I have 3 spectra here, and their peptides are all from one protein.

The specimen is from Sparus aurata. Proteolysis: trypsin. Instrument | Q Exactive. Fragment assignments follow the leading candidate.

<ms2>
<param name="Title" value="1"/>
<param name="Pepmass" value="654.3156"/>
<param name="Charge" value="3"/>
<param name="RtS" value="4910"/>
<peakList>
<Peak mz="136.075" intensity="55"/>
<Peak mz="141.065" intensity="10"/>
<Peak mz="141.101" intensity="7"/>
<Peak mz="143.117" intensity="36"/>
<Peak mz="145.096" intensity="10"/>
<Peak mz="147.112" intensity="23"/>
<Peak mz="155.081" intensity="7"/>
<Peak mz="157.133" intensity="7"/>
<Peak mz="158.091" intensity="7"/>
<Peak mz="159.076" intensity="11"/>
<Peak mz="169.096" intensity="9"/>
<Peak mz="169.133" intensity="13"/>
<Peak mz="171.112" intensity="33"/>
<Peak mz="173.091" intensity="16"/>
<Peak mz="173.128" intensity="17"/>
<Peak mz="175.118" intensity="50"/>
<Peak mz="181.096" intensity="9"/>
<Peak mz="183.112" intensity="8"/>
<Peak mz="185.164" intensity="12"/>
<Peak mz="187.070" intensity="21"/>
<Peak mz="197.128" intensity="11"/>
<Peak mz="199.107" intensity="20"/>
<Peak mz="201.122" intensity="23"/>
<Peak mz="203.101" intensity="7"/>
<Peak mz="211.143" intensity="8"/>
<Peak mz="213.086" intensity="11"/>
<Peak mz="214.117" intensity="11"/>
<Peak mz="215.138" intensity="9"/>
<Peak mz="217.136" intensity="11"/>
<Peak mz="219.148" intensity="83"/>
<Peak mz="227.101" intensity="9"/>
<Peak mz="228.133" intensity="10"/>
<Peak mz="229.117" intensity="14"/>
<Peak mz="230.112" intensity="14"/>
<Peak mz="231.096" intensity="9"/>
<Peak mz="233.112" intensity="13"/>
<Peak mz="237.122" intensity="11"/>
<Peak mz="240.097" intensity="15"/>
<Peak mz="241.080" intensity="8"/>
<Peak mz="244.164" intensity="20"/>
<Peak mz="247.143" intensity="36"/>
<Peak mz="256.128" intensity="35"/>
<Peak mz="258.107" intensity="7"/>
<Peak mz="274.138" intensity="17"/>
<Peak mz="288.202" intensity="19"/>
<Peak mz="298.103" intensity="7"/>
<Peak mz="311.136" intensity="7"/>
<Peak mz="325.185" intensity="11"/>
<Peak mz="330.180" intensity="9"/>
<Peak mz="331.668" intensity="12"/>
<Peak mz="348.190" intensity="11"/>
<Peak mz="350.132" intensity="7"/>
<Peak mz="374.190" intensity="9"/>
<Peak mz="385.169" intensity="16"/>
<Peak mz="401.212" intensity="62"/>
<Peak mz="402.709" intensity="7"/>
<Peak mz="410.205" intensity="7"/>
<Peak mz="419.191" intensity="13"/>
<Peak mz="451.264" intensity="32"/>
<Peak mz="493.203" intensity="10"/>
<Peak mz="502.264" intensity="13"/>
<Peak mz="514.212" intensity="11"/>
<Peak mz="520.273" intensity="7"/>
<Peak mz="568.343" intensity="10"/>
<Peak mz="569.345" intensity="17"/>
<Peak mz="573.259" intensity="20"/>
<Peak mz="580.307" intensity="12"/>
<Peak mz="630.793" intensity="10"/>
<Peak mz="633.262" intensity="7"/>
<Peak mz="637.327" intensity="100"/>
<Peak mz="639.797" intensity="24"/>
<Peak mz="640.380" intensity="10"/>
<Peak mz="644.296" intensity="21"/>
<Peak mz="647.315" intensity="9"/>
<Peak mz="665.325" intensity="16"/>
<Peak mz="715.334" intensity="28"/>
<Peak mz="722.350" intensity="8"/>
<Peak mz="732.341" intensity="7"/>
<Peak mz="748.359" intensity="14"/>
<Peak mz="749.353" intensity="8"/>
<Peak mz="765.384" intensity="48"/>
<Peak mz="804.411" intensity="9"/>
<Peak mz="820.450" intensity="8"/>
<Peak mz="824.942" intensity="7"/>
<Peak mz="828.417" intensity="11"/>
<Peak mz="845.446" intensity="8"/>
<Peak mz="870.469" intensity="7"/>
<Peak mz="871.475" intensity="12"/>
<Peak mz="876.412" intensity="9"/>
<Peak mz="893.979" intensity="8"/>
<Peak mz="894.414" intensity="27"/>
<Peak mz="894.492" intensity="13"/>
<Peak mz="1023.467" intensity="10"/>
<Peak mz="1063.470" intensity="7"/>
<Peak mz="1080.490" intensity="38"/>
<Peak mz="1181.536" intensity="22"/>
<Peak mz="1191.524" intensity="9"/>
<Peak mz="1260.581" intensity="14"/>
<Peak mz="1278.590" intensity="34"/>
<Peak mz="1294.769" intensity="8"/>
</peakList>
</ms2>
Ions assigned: y1 +R (175.118); y2 +I (288.202); y3 +Y (451.264); y4 +E (580.307); y5 +G (637.327); y6 +Q (765.384); y8 +EE (1023.467); y9 +G (1080.490); y10 +T (1181.536); y11 +P (1278.590); y11(2+) (639.797); b2 +FV (247.143); b3 +T (348.190); b5 +AT (520.273); y1-NH3 (158.091); y6-NH3 (748.359); y6-H2O(2+) (374.190); y7-H2O (876.412); y9-NH3 (1063.470); y11-H2O (1260.581); y11-H2O(2+) (630.793); b3-H2O (330.180); b4-H2O (401.212); b5-H2O (502.264); b6-H2O (665.325); a2 (219.148); TG-H2O internal (141.065); TA-CO internal (145.096); TA-H2O internal (155.081); TG internal (159.076); PT-CO internal (171.112); TA internal (173.091); VT-CO internal (173.128); PT-H2O internal (181.096); VT-H2O internal (183.112); GE internal (187.070); PT internal (199.107); VT internal (201.122); EQ-CO internal (230.112); EQ-H2O internal (240.097); PTG internal (256.128); EQ internal (258.107); TAT internal (274.138); GEY internal (350.132); PTGE internal (385.169); YPTG internal (419.191); PTGEE internal (514.212); imm(Y) (136.075)
Proposed peptide: FVTATYPTGEEQGEYIR, 99%

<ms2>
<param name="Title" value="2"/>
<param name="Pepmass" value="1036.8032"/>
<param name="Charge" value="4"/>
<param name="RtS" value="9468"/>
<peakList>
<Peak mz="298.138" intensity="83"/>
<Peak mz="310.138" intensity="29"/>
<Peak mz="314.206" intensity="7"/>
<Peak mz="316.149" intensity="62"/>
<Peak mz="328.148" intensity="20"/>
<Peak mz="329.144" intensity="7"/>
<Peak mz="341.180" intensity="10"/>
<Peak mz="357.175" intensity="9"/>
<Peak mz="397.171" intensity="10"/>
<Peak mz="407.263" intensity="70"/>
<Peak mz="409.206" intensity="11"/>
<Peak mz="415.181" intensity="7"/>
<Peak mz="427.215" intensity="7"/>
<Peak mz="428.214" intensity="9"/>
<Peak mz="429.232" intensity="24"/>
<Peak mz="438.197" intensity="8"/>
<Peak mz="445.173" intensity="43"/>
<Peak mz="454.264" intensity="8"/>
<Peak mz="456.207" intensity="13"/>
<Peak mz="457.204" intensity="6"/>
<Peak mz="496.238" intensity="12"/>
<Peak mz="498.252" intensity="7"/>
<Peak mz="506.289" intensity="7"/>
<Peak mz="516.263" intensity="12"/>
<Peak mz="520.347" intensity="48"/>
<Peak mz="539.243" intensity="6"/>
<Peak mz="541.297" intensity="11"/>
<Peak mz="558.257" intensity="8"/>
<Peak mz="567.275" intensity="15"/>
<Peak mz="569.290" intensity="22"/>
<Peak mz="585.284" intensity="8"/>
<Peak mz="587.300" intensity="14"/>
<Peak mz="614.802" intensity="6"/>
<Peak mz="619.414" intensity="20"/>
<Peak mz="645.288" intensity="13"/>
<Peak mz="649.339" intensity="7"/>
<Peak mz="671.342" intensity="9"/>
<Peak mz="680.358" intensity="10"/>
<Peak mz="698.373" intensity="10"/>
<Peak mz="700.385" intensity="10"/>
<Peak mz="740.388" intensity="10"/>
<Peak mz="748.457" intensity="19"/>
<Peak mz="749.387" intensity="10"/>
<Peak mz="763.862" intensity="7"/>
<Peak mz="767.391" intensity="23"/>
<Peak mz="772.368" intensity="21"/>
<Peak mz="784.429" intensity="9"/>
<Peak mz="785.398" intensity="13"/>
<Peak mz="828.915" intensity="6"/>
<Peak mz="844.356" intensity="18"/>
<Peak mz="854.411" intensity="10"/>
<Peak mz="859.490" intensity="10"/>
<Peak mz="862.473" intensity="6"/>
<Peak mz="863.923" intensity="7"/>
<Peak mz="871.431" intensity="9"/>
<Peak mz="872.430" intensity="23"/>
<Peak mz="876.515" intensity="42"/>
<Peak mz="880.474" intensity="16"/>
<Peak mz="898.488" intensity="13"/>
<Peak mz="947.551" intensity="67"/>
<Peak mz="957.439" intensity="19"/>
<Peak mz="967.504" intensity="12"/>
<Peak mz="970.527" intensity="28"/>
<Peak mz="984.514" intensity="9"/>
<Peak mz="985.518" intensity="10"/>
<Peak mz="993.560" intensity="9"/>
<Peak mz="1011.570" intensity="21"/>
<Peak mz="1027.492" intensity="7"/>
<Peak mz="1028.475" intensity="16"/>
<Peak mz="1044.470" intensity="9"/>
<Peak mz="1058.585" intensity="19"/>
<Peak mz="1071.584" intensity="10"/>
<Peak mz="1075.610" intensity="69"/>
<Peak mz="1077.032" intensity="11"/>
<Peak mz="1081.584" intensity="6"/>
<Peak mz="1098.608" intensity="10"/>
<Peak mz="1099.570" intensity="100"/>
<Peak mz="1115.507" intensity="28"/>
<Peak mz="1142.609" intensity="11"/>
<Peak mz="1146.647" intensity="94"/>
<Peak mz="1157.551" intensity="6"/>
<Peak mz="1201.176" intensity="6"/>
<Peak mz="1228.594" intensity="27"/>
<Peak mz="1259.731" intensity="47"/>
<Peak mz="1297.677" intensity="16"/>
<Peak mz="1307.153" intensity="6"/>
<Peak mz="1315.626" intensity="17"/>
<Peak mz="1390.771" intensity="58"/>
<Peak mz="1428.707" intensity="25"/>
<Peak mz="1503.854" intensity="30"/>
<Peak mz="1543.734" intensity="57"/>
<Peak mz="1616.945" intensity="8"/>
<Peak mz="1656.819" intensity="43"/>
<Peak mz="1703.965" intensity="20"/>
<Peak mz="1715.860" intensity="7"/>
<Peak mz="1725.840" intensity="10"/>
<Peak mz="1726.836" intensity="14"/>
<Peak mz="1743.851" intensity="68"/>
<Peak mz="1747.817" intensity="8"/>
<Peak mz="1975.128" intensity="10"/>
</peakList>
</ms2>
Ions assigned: y3 +FLK (407.263); y4 +I (520.347); y5 +V (619.414); y6 +E (748.457); y7 +Q (876.515); y8 +A (947.551); y9 +Q (1075.610); y10 +A (1146.647); y11 +L (1259.731); y12 +M (1390.771); y13 +I (1503.854); y14 +L (1616.945); y15 +S (1703.965); y18 +GTL (1975.128); y22(2+) (1201.176); b3 +DTV (316.149); b4 +L (429.232); b5 +S (516.263); b6 +A (587.300); b7 +L (700.385); b9 +NR (970.527); b10 +E (1099.570); b12 +PT (1297.677); b12(2+) (649.339); b13 +M (1428.707); b14 +D (1543.734); b14(2+) (772.368); b15 +I (1656.819); b15(2+) (828.915); b16 +S (1743.851); b16(2+) (872.430); y7-NH3 (859.490); y9-NH3 (1058.585); b3-H2O (298.138); b5-H2O (498.252); b6-H2O (569.290); b14-NH3(2+) (763.862); b16-H2O (1725.840); b16-NH3 (1726.836); b16-NH3(2+) (863.923); b19-NH3(2+) (1027.492); a16 (1715.860); EPT-H2O internal (310.138); TVL internal (314.206); EPT internal (328.148); AQE internal (329.144); QEV internal (357.175); SPET internal (415.181); ISPE internal (427.215); AQEV internal (428.214); PTMD internal (445.173); QAQE internal (457.204); PTMDI internal (558.257); PETVGT internal (585.284); PTMDIS internal (645.288)
Proposed peptide: DTVLSALNREPTMDISPETVGTLSLIMLAQAQEVIFLK, 99%

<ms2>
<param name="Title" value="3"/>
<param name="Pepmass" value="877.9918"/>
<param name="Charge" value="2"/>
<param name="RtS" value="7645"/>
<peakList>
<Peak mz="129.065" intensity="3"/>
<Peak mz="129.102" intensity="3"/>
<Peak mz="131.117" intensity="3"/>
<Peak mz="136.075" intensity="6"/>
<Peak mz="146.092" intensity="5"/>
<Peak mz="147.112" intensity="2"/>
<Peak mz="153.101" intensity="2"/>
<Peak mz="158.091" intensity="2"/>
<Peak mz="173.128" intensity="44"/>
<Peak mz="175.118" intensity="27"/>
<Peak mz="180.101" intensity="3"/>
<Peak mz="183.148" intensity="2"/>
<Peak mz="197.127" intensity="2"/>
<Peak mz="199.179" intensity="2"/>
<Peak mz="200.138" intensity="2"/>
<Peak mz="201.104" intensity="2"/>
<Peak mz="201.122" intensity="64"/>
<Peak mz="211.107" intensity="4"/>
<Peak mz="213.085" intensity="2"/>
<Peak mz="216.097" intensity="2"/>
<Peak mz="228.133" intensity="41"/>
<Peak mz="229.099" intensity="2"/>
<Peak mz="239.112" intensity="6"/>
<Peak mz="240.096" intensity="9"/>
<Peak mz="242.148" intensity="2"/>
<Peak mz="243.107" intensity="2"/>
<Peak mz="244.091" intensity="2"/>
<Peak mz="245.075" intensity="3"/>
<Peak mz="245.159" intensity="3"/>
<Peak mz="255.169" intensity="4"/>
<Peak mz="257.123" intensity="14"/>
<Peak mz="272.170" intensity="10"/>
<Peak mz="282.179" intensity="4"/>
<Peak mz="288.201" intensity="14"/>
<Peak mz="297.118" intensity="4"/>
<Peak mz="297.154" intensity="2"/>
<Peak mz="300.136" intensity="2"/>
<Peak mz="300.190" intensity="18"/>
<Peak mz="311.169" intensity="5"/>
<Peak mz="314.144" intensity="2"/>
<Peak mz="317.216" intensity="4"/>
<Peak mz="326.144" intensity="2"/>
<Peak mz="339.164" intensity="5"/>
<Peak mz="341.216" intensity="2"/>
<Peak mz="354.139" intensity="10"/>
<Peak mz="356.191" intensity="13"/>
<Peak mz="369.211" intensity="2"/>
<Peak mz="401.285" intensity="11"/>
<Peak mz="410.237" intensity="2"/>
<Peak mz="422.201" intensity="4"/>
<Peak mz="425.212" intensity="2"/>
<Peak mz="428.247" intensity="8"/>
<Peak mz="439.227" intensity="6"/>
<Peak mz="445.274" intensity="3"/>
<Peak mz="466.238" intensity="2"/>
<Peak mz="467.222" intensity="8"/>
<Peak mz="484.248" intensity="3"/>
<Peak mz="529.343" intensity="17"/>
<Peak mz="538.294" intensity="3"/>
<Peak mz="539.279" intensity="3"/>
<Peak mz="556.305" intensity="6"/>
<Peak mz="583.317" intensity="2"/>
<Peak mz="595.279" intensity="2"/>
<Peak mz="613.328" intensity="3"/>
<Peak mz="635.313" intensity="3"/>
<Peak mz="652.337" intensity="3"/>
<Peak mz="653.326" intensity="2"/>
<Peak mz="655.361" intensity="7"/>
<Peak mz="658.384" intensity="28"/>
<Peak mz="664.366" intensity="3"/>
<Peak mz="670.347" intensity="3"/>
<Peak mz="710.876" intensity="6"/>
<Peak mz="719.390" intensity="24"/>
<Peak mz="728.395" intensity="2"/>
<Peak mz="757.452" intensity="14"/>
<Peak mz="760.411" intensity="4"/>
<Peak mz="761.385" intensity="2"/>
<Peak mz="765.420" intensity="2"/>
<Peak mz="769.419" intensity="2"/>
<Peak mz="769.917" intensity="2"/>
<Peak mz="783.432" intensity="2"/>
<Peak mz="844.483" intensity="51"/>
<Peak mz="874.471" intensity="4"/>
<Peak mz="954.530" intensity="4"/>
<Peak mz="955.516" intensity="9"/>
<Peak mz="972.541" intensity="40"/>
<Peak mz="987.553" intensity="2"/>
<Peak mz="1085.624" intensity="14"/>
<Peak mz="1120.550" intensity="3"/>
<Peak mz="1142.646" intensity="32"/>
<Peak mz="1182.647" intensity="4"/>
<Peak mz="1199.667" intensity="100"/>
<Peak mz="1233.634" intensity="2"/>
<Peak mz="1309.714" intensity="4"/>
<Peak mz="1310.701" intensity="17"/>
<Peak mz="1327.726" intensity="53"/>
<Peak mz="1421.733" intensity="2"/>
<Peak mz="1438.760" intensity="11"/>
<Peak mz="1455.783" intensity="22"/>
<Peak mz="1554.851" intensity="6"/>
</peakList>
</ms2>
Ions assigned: y1 +R (175.118); y2 +I (288.201); y3 +L (401.285); y4 +Q (529.343); y5 +E (658.384); y6 +V (757.452); y7 +S (844.483); y8 +Q (972.541); y9 +L (1085.624); y10 +G (1142.646); y11 +G (1199.667); y12 +Q (1327.726); y12(2+) (664.366); y13 +Q (1455.783); y13(2+) (728.395); y14 +V (1554.851); b2 +SI (201.122); b3 +V (300.190); b4 +Q (428.247); b5 +Q (556.305); b6 +G (613.328); b7 +G (670.347); b8 +L (783.432); y1-NH3 (158.091); y8-H2O (954.530); y8-NH3 (955.516); y11-NH3 (1182.647); y12-H2O (1309.714); y12-NH3 (1310.701); y12-H2O(2+) (655.361); y13-NH3 (1438.760); y13-H2O(2+) (719.390); y14-NH3(2+) (769.419); b3-H2O (282.179); b4-H2O (410.237); b5-H2O (538.294); b5-NH3 (539.279); b7-H2O (652.337); b7-NH3 (653.326); b8-H2O (765.420); a2 (173.128); VQ-CO internal (200.138); QS internal (216.097); VQ internal (228.133); LQ internal (242.148); QGG internal (243.107); QQ internal (257.123); QQG internal (314.144); IVQ internal (341.216); VQQ internal (356.191); y14-NH3(2+) isotope (769.917)
Proposed peptide: SIVQQGGLQSVEQLIR, 99%

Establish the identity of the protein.
Programmed cell death 6-interacting protein (pdcd6ip, A0A671U1Q6).

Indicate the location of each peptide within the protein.
FVTATYPTGEEQGEYIR (24-40), DTVLSALNREPTMDISPETVGTLSLIMLAQAQEVIFLK (164-201), SIVQQGGLQSVEQLIR (422-437).

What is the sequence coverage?
Sequence coverage is 8% (71 of 935 residues).